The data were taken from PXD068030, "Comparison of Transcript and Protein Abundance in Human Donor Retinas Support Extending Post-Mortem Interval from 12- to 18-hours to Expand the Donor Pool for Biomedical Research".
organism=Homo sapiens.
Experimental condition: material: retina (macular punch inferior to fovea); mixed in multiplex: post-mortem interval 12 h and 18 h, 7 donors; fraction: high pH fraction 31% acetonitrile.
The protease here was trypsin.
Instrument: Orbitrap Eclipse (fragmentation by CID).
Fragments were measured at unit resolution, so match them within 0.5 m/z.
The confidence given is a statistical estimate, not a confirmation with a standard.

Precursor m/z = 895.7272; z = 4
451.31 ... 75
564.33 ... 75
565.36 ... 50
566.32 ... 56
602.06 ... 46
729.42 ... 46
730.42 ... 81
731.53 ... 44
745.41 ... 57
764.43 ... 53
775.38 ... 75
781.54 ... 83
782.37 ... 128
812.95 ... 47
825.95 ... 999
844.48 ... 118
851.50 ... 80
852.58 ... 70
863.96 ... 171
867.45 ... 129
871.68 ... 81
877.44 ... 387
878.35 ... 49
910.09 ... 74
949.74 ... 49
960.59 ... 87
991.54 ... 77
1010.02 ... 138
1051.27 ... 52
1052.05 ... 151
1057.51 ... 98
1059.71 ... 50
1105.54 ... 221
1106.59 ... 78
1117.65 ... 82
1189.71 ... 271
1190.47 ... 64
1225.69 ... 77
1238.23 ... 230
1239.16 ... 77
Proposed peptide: (tmtpro)-VDLLVFNPPYVVTPPQEVGSHGIEAAWAGGR
Conf.: 90%
Molecular formula: C159[13C]7H252N40[15N]2O46 | Share of listed intensity explained: 53% | Backbone bonds with an ion: 9 of 30 | Source protein: Methyltransferase HEMK2 (HEMK2, Q9Y5N5) | Taxon: Homo sapiens | Order taken from the database: V1-L4, P9-V11, Q16-R31
Explained peaks: 745.41 b4, 781.54 b11^2, 812.95 y16^2, 825.95 y24^3, 844.48 b5, 863.96 y25^3, 910.09 y18^2, 960.59 y19^2, 991.54 b6, 1010.02 y20^2, 1105.54 b7, 1189.71 y23^2, 1238.23 y24^2